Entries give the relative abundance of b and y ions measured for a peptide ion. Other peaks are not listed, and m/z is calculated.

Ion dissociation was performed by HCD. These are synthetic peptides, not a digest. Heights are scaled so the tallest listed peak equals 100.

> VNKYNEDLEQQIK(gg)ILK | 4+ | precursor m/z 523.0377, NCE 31
	Masse 147.113 Int. 37 [y1]
	Masse 214.119 Int. 9 [b2]
	Masse 260.197 Int. 29 [y2]
	Masse 308.213 Int. 3 [y4 2+]
	Masse 342.214 Int. 4 [b3]
	Masse 364.755 Int. 6 [y5 2+]
	Masse 373.281 Int. 26 [y3]
	Masse 374.685 Int. 4 [b6 2+]
	Masse 432.198 Int. 11 [b7 2+]
	Masse 488.740 Int. 7 [b8 2+]
	Masse 492.814 Int. 5 [y7 2+]
	Masse 505.277 Int. 5 [b4]
	Masse 553.262 Int. 15 [b9 2+]
	Masse 557.335 Int. 4 [y8 2+]
	Masse 613.877 Int. 4 [y9 2+]
	Masse 615.419 Int. 100 [y4]
	Masse 617.291 Int. 11 [b10 2+]
	Masse 619.320 Int. 7 [b5]
	Masse 626.011 Int. 5 [y14 3+]
	Masse 664.025 Int. 10 [y15 3+]
	Masse 681.320 Int. 8 [b11 2+]
	Masse 728.503 Int. 52 [y5]
	Masse 735.912 Int. 3 [y11 2+]
	Masse 748.362 Int. 4 [b6]
	Masse 856.561 Int. 29 [y6]
	Masse 858.931 Int. 3 [b13 2+]
	Masse 863.389 Int. 20 [b7]
	Masse 874.465 Int. 3 [y13 2+]
	Masse 976.473 Int. 11 [b8]
	Masse 984.620 Int. 16 [y7]
	Masse 1105.516 Int. 11 [b9]
	Masse 1113.663 Int. 6 [y8]
	Masse 1233.575 Int. 3 [b10]

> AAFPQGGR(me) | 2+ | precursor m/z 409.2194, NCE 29
	Masse 143.081 Int. 7 [b2]
	Masse 189.135 Int. 4 [y1]
	Masse 216.122 Int. 1 [y4 2+]
	Masse 264.648 Int. 78 [y5 2+]
	Masse 290.150 Int. 2 [b3]
	Masse 303.178 Int. 16 [y3]
	Masse 338.182 Int. 12 [y6 2+]
	Masse 431.236 Int. 21 [y4]
	Masse 528.289 Int. 100 [y5]
	Masse 675.357 Int. 10 [y6]

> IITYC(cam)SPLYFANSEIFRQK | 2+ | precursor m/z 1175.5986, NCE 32
	Masse 227.175 Int. 25 [b2]
	Masse 328.223 Int. 29 [b3]
	Masse 431.272 Int. 7 [y3]
	Masse 578.341 Int. 8 [y4]
	Masse 691.425 Int. 9 [y5]
	Masse 806.928 Int. 26 [y13 2+]
	Masse 850.444 Int. 8 [y14 2+]
	Masse 907.500 Int. 12 [y7]
	Masse 930.459 Int. 9 [y15 2+]
	Masse 1011.991 Int. 10 [y16 2+]
	Masse 1021.543 Int. 20 [y8]
	Masse 1062.515 Int. 18 [y17 2+]
	Masse 1092.580 Int. 41 [y9]
	Masse 1111.549 Int. 12 [b9]
	Masse 1239.648 Int. 55 [y10]
	Masse 1402.711 Int. 35 [y11]
	Masse 1515.795 Int. 10 [y12]
	Masse 1612.848 Int. 100 [y13]
	Masse 1699.880 Int. 33 [y14]
	Masse 1859.911 Int. 24 [y15]

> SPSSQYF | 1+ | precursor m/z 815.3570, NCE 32
	Masse 166.086 Int. 41 [y1]
	Masse 185.092 Int. 68 [b2]
	Masse 272.124 Int. 51 [b3]
	Masse 329.150 Int. 52 [y2]
	Masse 359.156 Int. 42 [b4]
	Masse 487.215 Int. 100 [b5]
	Masse 650.278 Int. 37 [b6]

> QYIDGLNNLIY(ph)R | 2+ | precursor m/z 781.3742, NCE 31
	Masse 175.119 Int. 24 [y1]
	Masse 292.129 Int. 35 [b2]
	Masse 405.213 Int. 15 [b3]
	Masse 418.149 Int. 39 [y2]
	Masse 531.233 Int. 41 [y3]
	Masse 644.317 Int. 23 [y4]
	Masse 758.360 Int. 25 [y5]
	Masse 872.403 Int. 59 [y6]
	Masse 985.487 Int. 19 [y7]
	Masse 1042.508 Int. 92 [y8]
	Masse 1157.535 Int. 100 [y9]
	Masse 1270.619 Int. 57 [y10]